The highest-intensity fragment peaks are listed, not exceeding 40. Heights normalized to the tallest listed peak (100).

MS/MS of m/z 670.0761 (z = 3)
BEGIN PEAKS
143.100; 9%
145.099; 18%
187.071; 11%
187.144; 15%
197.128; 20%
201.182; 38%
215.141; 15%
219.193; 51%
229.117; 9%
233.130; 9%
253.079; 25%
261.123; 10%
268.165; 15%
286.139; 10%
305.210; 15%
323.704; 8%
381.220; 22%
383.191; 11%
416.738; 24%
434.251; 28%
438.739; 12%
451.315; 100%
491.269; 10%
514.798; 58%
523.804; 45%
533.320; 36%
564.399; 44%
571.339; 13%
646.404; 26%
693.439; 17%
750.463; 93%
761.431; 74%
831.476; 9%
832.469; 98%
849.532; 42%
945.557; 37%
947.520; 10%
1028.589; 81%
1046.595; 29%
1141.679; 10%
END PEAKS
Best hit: [+304.2054]-EVLDAITIVGELK[+304.2054], 0.99
Modified residues: an iTRAQ 8-plex tag on the N-terminus and an iTRAQ 8-plex tag on K13
Chemical formula: C77[13C]14H158N20[15N]2O27
Calculated monoisotopic mass: 2007.2077 Da
Precursor mass error: -0.6 ppm
Intensity explained: 63%
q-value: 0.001
Observed mass: 2007.206 Da
Matched peaks:
- 451.315: y1
- 832.469: b5
- 750.463: y4
- 1028.589: b7-18
- 761.431: b4
- 564.399: y2
- 849.532: y5
- 945.557: b6
- 533.320: b2
- 1046.595: b7
- 434.251: b1
- 646.404: b3
- 693.439: y3
- 305.210: cleaved tag
- 187.071: internal-DA
- 1141.679: b8-18
- 286.139: internal-VGE
- 229.117: internal-LD

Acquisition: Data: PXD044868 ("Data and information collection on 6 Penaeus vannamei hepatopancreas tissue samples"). Sample from Penaeus vannamei. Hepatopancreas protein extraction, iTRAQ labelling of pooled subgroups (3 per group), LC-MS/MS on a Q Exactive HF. Conditions of this sample: material: hepatopancreas; treatment: white spot syndrome virus infection; time: 12 h post infection. Digestion of the proteins employed trypsin. Note that the instrument was Q Exactive HF.